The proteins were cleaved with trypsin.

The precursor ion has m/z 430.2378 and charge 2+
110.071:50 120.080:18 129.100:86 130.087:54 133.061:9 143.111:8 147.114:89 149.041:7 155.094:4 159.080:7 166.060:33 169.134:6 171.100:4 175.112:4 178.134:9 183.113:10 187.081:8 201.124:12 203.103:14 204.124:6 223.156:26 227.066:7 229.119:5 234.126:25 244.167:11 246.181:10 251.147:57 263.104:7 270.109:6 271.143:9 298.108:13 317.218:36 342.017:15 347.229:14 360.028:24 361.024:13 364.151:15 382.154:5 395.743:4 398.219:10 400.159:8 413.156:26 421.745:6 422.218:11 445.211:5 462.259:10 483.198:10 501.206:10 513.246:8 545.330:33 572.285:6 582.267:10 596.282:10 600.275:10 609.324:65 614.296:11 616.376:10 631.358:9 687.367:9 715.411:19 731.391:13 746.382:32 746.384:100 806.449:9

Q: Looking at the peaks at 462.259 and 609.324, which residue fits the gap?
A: Gap: 147.065 | Match: phenylalanine (F) | Residue mass: 147.068

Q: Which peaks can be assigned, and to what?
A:
110.07  Imm-H
120.08  Imm-F
130.09  y(1)-NH3
147.11  y(1)
183.11  internal TV-H2O
201.12  internal TV
223.16  a(2)
246.18  y(2)
263.10  internal FD
347.23  y(3)
364.15  internal FDT
398.22  b(3)
400.16  internal HFD
462.26  y(4)
501.21  internal HFDT
513.25  b(4)
596.28  b(5)-H2O
609.32  y(5)
614.30  b(5)
746.38  y(6)

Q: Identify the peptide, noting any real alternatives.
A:
* LHFDTVK (near certain, 99%)